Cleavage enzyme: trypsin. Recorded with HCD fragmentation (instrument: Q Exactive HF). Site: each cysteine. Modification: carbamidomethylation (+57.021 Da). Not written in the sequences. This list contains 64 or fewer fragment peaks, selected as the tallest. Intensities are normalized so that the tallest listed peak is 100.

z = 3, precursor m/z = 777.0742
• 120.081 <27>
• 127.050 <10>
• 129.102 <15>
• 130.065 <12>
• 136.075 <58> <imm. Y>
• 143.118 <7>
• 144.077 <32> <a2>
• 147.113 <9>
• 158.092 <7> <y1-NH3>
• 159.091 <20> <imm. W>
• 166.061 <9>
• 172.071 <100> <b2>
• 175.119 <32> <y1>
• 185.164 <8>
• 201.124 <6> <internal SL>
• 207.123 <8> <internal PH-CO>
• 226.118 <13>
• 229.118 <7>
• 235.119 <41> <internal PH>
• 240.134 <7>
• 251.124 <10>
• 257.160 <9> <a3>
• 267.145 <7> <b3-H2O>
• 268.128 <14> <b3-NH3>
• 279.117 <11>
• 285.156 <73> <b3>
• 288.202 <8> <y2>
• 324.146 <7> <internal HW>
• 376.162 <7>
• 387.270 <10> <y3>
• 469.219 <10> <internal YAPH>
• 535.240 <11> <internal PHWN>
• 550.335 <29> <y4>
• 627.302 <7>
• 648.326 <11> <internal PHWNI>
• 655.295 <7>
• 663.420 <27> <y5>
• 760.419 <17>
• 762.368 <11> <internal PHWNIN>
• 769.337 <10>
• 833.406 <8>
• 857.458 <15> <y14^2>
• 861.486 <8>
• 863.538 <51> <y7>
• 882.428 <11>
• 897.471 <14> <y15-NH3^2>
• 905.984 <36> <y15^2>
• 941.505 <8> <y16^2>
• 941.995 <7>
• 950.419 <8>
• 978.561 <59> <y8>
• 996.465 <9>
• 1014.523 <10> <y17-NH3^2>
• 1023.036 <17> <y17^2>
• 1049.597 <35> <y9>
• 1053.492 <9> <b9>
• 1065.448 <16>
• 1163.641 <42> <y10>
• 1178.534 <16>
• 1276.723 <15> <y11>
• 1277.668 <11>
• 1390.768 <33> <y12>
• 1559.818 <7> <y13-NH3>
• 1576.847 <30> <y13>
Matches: {"NGIYAPHWNINAN(deam)SLLYVIR": 0.99}
PTMs: deamidation on N13; Calculated monoisotopic mass: 2328.2015 Da; Mass error: -0.3 ppm; Intensity explained: 76%; Observed mass: 2328.201 Da; Residues whose order the peaks leave open: N1-G2, S14-L15